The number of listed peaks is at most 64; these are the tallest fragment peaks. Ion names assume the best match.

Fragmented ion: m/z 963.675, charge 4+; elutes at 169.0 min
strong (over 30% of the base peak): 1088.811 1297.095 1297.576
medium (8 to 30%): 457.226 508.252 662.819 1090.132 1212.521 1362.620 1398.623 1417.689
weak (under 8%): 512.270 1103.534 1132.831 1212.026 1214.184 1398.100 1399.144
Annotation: y(11)(2+) at 662.819 | y(19)(2+) at 1212.026 | y(21)(2+) at 1297.095 | y(22)(2+) at 1362.620 | y(23)(2+) at 1398.100 | y(27)(3+) at 1088.811 | b(4) at 457.226 | y(19)(2+) 13C at 1212.521
Best candidate: LVEDMPDEQAMGLYYHEEYVDMC(+57.02)RGPHVPNTR
Assignment confidence: possible, 60%

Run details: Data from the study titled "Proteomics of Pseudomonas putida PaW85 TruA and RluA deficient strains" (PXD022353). Sampled organism(s): Pseudomonas putida KT2440. The sample: strain: PaW85 (KT2440 isogenic); material: whole cells; genotype: rluA deletion; medium: M9 glucose + casamino acids; time: mid-log phase. The proteins underwent trypsin digestion. The data come from LTQ Orbitrap XL.